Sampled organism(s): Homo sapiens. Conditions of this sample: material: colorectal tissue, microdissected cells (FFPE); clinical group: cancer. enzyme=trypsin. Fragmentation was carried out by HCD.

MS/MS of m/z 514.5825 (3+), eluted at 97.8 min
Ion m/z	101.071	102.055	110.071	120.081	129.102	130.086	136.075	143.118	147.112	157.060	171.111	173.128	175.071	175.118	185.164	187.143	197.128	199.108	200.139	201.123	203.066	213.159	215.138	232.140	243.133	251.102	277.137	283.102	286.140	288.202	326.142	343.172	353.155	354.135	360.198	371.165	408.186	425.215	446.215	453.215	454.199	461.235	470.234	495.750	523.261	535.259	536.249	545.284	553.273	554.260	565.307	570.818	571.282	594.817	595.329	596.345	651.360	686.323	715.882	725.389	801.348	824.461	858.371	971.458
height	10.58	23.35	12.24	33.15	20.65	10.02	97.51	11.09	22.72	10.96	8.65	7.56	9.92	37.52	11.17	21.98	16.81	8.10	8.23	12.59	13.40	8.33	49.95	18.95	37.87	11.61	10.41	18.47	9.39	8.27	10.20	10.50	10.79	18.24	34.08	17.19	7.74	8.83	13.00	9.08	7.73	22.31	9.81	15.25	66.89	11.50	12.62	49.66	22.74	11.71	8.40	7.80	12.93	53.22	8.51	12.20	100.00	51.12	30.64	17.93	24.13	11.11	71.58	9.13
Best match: QGNAVTLGDYYQGR 0.99
Modified residues: none
Precursor error: -0.9 ppm
Cleavages seen: 10 of 13
Protein match: Lipolysis-stimulated lipoprotein receptor (LSR, Q86X29)
Organism: Homo sapiens
Observed mass: 1540.726 Da
Order not fixed by the main ion series: Q1-A4
Labelled peaks:
101.07,a1
136.08,imm Y
143.12,int. AV-CO
171.11,int. AV
173.13,int. VT-CO
175.12,y1
187.14,int. TL-CO
197.13,int. TL-H2O
201.12,int. VT
215.14,int. TL
232.14,y2
283.10,b3-NH3
286.14,int. LGD
343.17,y3-NH3
353.16,b4-H2O
360.20,y3
371.17,b4
470.23,b5
523.26,y4
553.27,b6-H2O
554.26,b6-NH3
571.28,b6
686.32,y5
801.35,y6
858.37,y7
971.46,y8